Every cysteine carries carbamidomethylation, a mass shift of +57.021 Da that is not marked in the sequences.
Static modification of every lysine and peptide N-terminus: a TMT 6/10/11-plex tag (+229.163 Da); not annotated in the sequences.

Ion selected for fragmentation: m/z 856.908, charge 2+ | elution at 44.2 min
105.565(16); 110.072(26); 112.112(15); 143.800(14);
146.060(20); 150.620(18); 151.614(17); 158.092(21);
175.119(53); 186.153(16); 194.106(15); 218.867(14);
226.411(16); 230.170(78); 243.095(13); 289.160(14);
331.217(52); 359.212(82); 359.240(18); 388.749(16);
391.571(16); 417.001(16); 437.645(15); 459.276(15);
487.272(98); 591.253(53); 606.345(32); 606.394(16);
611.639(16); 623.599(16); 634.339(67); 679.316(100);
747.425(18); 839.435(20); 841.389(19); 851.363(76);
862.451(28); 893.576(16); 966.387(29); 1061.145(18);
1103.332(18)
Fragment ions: 175.119 is y1 +R; 289.160 is y2 +N; 679.316 is y5 +AW(diox)T; 851.363 is y7 +GD; 966.387 is y8 +D; 359.212 is b1 +E; 487.272 is b2 +Q; 634.339 is b3 +F; 747.425 is b4 +L; 862.451 is b5 +D; 158.092 is y1-NH3; 591.253 is y4-NH3; 331.217 is a1; 459.276 is a2; 606.345 is a3; 230.170 is cleaved tag
Likeliest peptide: EQFLDGDAW(diox)TNR
Assignment confidence: fairly high, 85%
Formula: C71[13C]4H110N19[15N]O26; Intensity explained: 66%; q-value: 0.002; Protein's organism: Mus musculus; Neutral mass: 1711.801 Da; Order not shown by the fragments: G6-D7, A8-T10

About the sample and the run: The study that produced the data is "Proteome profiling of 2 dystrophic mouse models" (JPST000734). The sample was prepared from Mus musculus. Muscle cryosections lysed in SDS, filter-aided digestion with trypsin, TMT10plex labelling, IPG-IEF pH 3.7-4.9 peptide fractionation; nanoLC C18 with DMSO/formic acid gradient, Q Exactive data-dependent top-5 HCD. The sample: strain: C57BL/6 background; material: tibialis anterior muscle; health: mixed: healthy and Duchenne muscular dystrophy models; time: 16 weeks of age; multiplexed genotypes: wild type, mdx, mdx52 (3 mice each); fraction: IEF fraction 04. The peptides come from proteins digested with trypsin. Fragmentation: HCD; instrument: Q Exactive.